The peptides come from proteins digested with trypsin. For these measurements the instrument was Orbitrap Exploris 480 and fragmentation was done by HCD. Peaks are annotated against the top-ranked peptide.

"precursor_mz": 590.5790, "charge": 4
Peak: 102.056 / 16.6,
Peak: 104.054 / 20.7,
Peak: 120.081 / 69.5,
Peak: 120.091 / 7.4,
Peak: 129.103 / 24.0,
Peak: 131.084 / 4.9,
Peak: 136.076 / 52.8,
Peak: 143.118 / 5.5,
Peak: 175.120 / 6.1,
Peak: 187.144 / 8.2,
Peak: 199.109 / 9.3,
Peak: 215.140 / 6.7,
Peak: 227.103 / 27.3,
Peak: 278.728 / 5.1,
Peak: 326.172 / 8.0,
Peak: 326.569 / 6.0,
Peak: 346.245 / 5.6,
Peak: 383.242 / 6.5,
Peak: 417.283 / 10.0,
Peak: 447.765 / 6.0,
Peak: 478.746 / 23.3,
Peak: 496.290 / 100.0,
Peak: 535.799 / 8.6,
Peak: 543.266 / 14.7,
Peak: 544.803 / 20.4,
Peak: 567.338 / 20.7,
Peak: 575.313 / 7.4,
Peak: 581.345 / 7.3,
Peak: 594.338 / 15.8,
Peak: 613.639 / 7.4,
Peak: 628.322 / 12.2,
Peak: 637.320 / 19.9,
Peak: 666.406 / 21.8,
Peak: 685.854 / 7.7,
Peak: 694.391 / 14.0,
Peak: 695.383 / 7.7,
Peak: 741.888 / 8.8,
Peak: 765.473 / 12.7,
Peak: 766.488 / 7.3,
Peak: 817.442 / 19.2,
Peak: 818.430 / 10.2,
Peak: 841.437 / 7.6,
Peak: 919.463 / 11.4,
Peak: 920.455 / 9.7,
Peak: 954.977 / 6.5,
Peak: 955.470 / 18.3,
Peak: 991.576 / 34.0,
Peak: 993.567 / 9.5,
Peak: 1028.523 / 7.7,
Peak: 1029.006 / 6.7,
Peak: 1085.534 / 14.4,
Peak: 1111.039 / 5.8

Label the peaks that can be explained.
175.120: y1, 567.338: y5, 666.406: y6, 765.473: y7, 383.242: y7^2, 447.765: y8^2, 991.576: y9, 581.345: y11^2, 227.103: b2, 496.290: b4, 694.391: b6, 478.746: b8^2, 1085.534: b9, 543.266: b9^2, 628.322: b11^2, 199.109: a2, 326.172: int(PEV), 102.056: imm E, 120.081: imm F

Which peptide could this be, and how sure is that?
PERIPTFDELGLPEVVAHLAR
Certainty: 99%

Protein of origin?
PilT/PilU family type 4a pilus ATPase (GFC01_07595, A0A6N7IQ07, Desulfofundulus thermobenzoicus), residues 112 to 132; the same sequence is also encoded elsewhere (other genes: 1).

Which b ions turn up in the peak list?
b2, b4, b6, b8, b9 and b11.

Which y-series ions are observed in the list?
y1, y5, y6, y7, y8, y9 and y11.